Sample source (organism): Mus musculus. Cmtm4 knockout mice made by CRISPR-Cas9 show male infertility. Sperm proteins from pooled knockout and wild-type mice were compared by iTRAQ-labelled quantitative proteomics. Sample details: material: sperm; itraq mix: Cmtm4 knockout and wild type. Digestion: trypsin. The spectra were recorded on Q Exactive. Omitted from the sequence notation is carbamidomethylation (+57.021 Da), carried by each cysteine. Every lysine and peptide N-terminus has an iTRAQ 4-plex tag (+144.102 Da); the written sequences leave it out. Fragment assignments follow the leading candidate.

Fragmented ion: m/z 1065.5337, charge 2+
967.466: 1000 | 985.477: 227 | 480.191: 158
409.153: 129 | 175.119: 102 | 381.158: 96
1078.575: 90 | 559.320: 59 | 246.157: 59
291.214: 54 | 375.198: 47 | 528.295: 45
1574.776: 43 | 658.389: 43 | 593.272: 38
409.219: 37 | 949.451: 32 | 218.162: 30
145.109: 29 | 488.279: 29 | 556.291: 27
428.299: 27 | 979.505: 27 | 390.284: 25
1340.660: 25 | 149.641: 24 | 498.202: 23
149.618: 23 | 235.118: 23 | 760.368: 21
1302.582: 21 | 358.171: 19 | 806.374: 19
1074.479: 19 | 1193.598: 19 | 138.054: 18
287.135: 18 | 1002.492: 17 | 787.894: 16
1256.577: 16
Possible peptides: none found
Neutral mass: 2129.053 Da